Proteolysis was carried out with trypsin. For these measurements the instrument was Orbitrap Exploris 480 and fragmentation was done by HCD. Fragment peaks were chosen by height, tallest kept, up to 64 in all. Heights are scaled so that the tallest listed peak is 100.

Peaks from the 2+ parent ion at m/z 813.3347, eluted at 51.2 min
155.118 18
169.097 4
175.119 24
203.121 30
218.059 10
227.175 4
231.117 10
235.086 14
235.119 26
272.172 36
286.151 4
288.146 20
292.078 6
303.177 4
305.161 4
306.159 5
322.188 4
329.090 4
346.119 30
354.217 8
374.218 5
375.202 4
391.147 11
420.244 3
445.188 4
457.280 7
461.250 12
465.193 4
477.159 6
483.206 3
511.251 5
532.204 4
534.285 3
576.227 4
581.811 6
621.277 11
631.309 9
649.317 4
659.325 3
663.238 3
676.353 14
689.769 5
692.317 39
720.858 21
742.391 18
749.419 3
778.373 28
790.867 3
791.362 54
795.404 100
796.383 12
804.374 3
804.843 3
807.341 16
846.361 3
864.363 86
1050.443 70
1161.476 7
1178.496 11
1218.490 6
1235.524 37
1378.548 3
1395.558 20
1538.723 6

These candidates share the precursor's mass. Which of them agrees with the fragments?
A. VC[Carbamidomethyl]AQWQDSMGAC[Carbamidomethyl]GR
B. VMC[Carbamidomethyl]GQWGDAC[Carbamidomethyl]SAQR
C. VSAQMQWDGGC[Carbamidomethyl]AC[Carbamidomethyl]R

Answer: B
b and y ions matched in the spectrum: 1 for A, 15 for B and 1 for C.

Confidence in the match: 99%
Labelled peaks: 175.119: y1 | 203.121: a2 | 218.059: int(C[Carbamidomethyl]G) | 231.117: b2 | 286.151: y2-NH3 | 292.078: int(MC[Carbamidomethyl]) | 303.177: y2 | 346.119: int(C[Carbamidomethyl]GQ) | 374.218: y3 | 391.147: b3 | 461.250: y4 | 477.159: int(MC[Carbamidomethyl]GQ) | 576.227: b5 | 621.277: y5 | 689.769: y12-NH3++ | 692.317: y6 | 807.341: y7 | 846.361: y8-H2O | 864.363: y8 | 1050.443: y9 | 1161.476: y10-NH3 | 1178.496: y10 | 1218.490: y11-NH3 | 1235.524: y11 | 1395.558: y12